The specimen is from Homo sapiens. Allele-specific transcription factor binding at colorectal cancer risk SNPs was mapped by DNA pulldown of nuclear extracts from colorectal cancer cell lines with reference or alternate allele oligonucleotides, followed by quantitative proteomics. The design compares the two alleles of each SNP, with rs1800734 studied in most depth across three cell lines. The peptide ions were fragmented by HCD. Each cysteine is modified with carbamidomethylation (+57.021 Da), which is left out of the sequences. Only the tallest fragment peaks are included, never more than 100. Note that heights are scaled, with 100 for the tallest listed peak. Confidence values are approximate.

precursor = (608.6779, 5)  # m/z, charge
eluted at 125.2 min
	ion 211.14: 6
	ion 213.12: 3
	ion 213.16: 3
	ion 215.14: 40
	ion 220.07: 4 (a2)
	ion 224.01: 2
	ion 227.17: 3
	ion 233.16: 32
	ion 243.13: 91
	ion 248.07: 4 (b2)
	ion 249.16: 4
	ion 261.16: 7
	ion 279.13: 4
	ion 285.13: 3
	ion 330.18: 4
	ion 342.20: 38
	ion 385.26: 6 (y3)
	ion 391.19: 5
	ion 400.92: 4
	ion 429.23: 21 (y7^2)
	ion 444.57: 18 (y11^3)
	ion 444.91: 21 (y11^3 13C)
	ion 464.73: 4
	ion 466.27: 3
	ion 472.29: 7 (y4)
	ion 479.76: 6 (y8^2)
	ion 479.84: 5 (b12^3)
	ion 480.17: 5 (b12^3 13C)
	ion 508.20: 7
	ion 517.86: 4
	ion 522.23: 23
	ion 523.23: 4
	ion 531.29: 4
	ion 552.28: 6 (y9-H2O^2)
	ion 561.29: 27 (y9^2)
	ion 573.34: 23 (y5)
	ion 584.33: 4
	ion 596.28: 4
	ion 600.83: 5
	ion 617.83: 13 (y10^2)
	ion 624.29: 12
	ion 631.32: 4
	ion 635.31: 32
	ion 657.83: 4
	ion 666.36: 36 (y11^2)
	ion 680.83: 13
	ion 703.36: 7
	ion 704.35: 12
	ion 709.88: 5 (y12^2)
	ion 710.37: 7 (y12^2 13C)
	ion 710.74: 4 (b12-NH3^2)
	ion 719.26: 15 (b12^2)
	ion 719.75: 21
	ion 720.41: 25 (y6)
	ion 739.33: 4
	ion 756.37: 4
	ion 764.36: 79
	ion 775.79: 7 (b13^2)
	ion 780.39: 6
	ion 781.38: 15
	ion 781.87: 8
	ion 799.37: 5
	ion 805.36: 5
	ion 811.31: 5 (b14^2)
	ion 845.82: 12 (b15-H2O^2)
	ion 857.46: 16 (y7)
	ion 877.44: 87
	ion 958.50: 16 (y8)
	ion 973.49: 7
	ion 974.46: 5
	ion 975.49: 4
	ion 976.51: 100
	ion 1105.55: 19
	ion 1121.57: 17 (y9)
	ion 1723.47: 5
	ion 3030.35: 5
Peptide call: CSGM[Oxidation]DNDFHHYGLASPIYTHFTSPIR (prob. 99%)
Formula: C134H191N37O41S2 | Calculated monoisotopic mass: 3038.3440 Da | Precursor mass error: +3.0 ppm | Intensity explained: 30% | Taxon: Homo sapiens | Stretches of unproven order: C1-S2, G3-G12, P24-R26